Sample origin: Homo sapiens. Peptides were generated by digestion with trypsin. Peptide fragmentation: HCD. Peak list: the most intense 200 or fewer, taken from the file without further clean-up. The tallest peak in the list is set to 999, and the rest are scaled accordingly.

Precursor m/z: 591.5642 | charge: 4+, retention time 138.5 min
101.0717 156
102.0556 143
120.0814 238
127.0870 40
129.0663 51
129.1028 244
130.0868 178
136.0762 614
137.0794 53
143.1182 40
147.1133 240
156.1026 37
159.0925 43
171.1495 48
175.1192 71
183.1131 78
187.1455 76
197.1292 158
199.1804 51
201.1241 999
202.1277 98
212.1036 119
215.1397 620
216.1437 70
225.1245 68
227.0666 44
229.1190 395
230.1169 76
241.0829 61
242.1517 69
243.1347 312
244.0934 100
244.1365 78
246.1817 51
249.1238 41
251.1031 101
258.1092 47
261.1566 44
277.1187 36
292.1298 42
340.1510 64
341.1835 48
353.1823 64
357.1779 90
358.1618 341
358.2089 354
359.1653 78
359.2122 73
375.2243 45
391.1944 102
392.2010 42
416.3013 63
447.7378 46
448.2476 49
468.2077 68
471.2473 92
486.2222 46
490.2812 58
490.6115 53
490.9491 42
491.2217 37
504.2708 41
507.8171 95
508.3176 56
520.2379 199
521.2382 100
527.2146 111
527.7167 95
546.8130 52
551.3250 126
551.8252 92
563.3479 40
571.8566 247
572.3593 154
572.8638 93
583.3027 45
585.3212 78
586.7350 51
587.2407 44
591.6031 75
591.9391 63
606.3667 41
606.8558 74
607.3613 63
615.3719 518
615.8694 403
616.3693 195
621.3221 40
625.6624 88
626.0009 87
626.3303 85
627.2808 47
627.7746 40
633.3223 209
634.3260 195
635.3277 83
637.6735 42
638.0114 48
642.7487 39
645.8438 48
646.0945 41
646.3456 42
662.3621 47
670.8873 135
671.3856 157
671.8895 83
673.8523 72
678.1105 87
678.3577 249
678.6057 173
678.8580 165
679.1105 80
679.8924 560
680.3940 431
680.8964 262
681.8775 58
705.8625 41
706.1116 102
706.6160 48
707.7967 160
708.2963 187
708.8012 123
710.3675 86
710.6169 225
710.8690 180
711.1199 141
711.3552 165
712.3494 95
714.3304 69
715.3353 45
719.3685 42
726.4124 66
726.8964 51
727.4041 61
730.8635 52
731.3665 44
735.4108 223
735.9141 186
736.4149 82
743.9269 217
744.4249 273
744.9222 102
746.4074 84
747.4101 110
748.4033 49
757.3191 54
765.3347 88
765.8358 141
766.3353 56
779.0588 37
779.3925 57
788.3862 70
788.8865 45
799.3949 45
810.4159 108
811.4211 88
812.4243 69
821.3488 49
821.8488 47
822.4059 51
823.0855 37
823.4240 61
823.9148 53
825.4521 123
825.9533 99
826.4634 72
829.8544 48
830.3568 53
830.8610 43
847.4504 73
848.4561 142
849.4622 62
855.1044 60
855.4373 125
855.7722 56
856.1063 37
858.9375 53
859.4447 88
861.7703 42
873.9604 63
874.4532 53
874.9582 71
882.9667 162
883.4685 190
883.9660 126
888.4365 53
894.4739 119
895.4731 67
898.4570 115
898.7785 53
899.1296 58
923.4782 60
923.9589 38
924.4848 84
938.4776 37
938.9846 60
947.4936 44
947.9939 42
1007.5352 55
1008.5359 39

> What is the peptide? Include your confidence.
DLEIQDYQESGATLIRDRLK
How sure: near certain, 99%

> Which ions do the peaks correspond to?
101.0717 → imm. Q
102.0556 → imm. E
129.1028 → y1-H2O
130.0868 → y1-NH3
136.0762 → imm. Y
137.0794 → imm. Y+i
147.1133 → y1
201.1241 → a2
202.1277 → a2+i
229.1190 → b2
340.1510 → b3-H2O
357.1779 → internal IQD
358.1618 → b3
359.1653 → b3+i
416.3013 → y3
471.2473 → b4
486.2222 → internal EIQD
520.2379 → internal IQDY
521.2382 → internal IQDY+i
563.3479 → y10-NH3^2
571.8566 → y10^2
572.3593 → y10^2+i
572.8638 → y10^2+2i
606.3667 → y11-H2O^2
606.8558 → y11-NH3^2
607.3613 → y11-NH3^2+i
615.3719 → y11^2
615.8694 → y11^2+i
616.3693 → y11^2+2i
670.8873 → y12-H2O^2
671.3856 → y12-NH3^2
671.8895 → y12-NH3^2+i
679.8924 → y12^2
680.3940 → y12^2+i
680.8964 → y12^2+2i
714.3304 → b6
715.3353 → b6+i
735.4108 → y13-NH3^2
735.9141 → y13-NH3^2+i
736.4149 → y13-NH3^2+2i
743.9269 → y13^2
744.4249 → y13^2+i
744.9222 → y13^2+2i
825.4521 → y14^2
825.9533 → y14^2+i
873.9604 → y15-H2O^2
882.9667 → y15^2
883.4685 → y15^2+i
883.9660 → y15^2+2i
938.4776 → y16-NH3^2
938.9846 → y16-NH3^2+i

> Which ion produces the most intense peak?
m/z 201.1241 = a2; the first 2 residues (DL), charge 1+, minus CO.

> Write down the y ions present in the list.
y1, y3, y10, y11, y12, y13, y14 and y15.

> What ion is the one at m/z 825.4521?
That peak, m/z 825.4521, is y14^2: the last 14 residues (YQESGATLIRDRLK), charge 2+.